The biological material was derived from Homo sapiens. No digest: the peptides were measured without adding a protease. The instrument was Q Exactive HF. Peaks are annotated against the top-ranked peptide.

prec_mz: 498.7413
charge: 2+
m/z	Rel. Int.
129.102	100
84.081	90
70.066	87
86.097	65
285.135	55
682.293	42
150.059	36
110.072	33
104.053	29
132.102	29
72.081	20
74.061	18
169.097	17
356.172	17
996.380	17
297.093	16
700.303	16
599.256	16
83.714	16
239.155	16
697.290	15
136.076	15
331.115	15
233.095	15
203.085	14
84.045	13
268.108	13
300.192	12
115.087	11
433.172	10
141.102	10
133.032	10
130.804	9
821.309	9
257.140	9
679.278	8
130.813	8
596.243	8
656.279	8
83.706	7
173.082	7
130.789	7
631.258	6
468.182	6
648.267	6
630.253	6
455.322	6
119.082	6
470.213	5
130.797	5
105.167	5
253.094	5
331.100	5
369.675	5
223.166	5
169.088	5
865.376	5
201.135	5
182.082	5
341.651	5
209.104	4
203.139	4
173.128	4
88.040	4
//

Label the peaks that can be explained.
132.102 = y1 +L | 203.139 = y2 +A | 300.192 = y3 +P | 596.243 = b5 | 697.290 = b6 +T | 865.376 = b8 +PA | 679.278 = b6-H2O | 74.061 = a1 | 468.182 = internal DHNT | 70.066 = immonium P | 84.045 = immonium Q-NH3 | 86.097 = immonium L/I | 88.040 = immonium D | 110.072 = immonium H

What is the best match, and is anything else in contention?
#1 TQDHNTPAL	99%

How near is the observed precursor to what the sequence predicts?
That is an error of +0.8 ppm, since the calculated m/z is 498.7409.

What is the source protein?
Proline-rich protein 14 (PRR14, Q9BWN1), residues 314 to 322.